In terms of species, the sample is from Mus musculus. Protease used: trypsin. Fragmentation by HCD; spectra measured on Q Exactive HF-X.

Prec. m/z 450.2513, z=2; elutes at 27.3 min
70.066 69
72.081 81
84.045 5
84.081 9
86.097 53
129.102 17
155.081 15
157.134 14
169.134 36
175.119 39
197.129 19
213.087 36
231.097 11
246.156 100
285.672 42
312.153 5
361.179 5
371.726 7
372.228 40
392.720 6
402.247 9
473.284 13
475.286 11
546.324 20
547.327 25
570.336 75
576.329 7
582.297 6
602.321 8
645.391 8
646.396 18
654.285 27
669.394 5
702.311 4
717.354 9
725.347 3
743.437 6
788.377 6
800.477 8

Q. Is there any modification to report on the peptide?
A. No, there is none to report.

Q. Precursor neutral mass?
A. Computed: 898.488 Da. Method: (m/z − 1.00728) × 2.

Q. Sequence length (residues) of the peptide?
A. Length: 8 residues.

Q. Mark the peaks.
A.
m/z 175.12: y1+ +R
m/z 402.25: y3+ +VQ
m/z 473.28: y4+ +A
m/z 570.34: y5+ +P
m/z 285.67: y5++
m/z 231.10: b2+ +ET
m/z 213.09: b2-H2O+
m/z 312.15: b3-H2O+
m/z 169.13: int VP-CO
m/z 197.13: int VP
m/z 70.07: immonium P
m/z 72.08: immonium V
m/z 84.05: immonium E-H2O

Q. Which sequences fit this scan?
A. ETVPAVQR
Probability: 99%